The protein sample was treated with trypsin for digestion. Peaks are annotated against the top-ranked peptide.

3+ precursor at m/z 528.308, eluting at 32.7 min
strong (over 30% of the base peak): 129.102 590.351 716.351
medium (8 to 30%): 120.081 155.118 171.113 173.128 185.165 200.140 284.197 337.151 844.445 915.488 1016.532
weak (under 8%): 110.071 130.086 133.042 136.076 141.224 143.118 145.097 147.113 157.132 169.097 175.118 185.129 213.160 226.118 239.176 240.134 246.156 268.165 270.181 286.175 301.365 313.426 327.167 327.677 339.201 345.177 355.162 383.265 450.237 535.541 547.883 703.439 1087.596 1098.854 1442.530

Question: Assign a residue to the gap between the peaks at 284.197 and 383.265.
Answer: That is a gap of 99.068, so it matches valine (V) (residue mass 99.068).

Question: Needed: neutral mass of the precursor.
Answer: A neutral mass of 1581.902 Da follows from (m/z − 1.00728) × 3.

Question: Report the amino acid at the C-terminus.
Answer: Arginine, R.

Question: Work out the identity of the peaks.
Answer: 175.118: y1 +R, 716.351: y6, 844.445: y7 +K, 915.488: y8 +A, 1016.532: y9 +T, 171.113: b2 +LG, 284.197: b3 +I, 383.265: b4 +V, 143.118: a2, 268.165: internal LAT-H2O, 270.181: internal GIV, 286.175: internal LAT, 133.042: Imm-C(cam)

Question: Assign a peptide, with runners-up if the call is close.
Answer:
  LGIVLATAKPC(cam)LNGR	0.99

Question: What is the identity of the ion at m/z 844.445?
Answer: The annotation at m/z 844.445 is y7, which stands for the last 7 residues (KPCLNGR), charge 1+.

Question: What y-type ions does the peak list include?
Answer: y1, y6, y7, y8 and y9.

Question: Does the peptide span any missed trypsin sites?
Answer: Missed cleavages: none.